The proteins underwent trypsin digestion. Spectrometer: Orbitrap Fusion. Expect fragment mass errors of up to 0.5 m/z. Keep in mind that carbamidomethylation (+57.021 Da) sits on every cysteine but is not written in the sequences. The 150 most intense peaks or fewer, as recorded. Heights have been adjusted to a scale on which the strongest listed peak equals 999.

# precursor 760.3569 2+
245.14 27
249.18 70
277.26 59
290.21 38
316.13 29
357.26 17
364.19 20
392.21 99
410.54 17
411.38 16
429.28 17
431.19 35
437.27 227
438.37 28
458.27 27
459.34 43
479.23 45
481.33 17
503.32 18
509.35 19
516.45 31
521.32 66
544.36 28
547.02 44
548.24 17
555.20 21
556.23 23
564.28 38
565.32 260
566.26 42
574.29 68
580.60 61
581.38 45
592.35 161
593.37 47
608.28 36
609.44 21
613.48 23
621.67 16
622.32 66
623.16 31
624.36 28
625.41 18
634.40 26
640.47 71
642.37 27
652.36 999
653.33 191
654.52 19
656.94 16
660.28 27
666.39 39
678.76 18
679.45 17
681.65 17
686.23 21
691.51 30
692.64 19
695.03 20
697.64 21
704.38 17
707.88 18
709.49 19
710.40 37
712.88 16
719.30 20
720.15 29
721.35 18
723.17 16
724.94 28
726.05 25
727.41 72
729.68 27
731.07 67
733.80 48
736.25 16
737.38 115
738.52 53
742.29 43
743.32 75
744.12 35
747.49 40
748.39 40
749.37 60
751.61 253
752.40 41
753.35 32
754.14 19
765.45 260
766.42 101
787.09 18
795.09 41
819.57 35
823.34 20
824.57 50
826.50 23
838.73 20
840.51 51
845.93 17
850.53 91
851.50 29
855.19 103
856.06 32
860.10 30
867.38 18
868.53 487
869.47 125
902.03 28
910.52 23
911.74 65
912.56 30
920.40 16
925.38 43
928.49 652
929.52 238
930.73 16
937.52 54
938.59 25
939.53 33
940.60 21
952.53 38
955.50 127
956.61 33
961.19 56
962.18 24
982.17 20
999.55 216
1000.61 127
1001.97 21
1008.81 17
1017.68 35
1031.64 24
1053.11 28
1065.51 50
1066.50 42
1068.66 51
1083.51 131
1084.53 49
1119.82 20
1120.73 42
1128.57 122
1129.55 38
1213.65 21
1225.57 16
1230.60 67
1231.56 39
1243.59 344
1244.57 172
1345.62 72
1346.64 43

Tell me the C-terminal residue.
R (arginine).

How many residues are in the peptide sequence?
12 amino acid residues.

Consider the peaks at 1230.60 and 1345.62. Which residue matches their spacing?
A residue mass of 115.03, that of aspartate (D), matches the observed gap of 115.02.

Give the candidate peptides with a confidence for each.
YLDEAYLSQFDR [0.99]

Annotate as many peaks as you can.
a2+	249.18
b2+	277.26
y2+	290.21
a3+	364.19
b3+	392.21
y3+	437.27
y3+ 13C	438.37
b4+	521.32
a5+	564.28
y4+	565.32
y4+ 13C	566.26
b5-H2O+	574.29
b5+	592.35
b5+ 13C	593.37
y5+	652.36
y5+ 13C	653.33
b6-H2O+	737.38
b6-H2O+ 13C	738.52
y6-H2O+	747.49
y6-NH3+	748.39
p-H2O++	751.61
y6+	765.45
y6+ 13C	766.42
b7-H2O+	850.53
b7-H2O+ 13C	851.50
b7+	868.53
b7+ 13C	869.47
y7-H2O+	910.52
y7+	928.49
y7+ 13C	929.52
b8-H2O+	937.52
b8-H2O+ 13C	938.59
b8+	955.50
b8+ 13C	956.61
y8+	999.55
y8+ 13C	1000.61
b9-H2O+	1065.51
b9+	1083.51
b9+ 13C	1084.53
y9+	1128.57
y9+ 13C	1129.55
b10-NH3+	1213.65
b10+	1230.60
b10+ 13C	1231.56
y10+	1243.59
y10+ 13C	1244.57
b11+	1345.62
b11+ 13C	1346.64

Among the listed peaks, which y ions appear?
y2, y3, y4, y5, y6, y7, y8, y9 and y10.

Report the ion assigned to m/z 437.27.
mz=437.27; ion=y3+; description=the last 3 residues (FDR), charge 1+